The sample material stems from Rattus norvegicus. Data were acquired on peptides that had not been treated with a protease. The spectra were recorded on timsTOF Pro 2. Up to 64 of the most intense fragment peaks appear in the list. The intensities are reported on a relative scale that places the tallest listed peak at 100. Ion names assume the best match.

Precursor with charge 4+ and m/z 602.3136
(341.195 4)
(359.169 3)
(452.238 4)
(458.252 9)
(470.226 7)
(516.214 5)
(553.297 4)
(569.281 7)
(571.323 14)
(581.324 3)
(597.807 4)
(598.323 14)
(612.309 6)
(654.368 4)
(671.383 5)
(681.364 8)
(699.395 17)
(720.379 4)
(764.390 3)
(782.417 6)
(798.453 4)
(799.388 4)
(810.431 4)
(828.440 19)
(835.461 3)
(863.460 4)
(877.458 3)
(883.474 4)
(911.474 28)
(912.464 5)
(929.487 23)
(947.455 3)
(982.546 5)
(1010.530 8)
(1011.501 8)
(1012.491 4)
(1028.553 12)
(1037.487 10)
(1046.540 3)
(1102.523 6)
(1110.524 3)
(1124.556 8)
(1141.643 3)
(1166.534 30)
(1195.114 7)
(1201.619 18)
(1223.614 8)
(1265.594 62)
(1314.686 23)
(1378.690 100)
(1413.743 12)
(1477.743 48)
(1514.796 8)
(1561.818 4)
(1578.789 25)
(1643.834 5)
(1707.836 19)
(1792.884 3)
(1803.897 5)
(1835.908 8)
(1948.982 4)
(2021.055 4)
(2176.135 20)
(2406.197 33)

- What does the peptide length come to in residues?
  A total of 20 residues.

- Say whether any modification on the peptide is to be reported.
  The answer is yes: oxidation on M17.

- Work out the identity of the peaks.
  1378.690 [y11]; 1265.594 [y10]; 1477.743 [y12]; 2406.197 [precursor]; 1166.534 [y9]; 911.474 [b8-H2O]; 1578.789 [y13]; 929.487 [b8]; 1314.686 [y11-CH4SO]; 2176.135 [y18]; 828.440 [b7]; 1707.836 [y14]; 699.395 [b6]; 1028.553 [b9]; 1413.743 [y12-CH4SO]; 1037.487 [y8]; 458.252 [b4]; 1010.530 [b9-H2O]; 1514.796 [y13-CH4SO]; 1835.908 [y15]; 1102.523 [y9-CH4SO]; 912.464 [b8-NH3]; 516.214 [y4]; 1643.834 [y14-CH4SO]; 810.431 [b7-H2O]; 2021.055 [b17-NH3]; 597.807 [precursor-H2O^4+]; 341.195 [b6-H2O^2+]; 1948.982 [y16]; 1141.643 [b10]

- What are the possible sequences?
  #1 TEKVLQETVLVEERHVM[+15.9949]NVH (confidence 0.99)